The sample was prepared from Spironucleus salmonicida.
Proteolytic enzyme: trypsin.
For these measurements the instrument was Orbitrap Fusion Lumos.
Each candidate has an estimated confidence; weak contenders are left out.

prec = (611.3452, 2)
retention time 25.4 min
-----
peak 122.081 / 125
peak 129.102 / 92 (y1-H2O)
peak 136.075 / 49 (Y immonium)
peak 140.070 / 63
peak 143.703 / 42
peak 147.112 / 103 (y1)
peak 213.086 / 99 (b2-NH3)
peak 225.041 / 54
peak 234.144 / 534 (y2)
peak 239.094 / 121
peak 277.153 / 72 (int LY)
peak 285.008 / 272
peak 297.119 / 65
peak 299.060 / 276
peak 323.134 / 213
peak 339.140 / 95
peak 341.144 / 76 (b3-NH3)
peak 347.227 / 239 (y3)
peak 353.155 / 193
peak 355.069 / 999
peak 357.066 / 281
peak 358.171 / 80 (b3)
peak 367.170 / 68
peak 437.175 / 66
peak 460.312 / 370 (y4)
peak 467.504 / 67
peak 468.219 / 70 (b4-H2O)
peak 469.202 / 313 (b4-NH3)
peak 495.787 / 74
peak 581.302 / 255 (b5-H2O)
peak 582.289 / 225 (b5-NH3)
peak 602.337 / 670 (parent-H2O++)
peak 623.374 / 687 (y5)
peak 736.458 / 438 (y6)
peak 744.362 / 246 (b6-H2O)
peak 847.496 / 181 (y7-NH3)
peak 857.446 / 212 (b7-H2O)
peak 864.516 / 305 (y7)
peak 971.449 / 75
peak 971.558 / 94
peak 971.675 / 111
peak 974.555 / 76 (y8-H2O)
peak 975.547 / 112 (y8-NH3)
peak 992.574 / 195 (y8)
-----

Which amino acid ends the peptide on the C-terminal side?
K, that is, lysine.

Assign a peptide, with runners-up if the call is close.
QTQQLYLLSK [99%]

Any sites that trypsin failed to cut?
Zero missed sites.

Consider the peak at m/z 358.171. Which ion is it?
The ion b3 accounts for m/z 358.171: the first 3 residues (QTQ), charge 1+.

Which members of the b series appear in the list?
b3.

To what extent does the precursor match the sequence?
That is an error of -0.5 ppm, since the calculated m/z is 611.3455.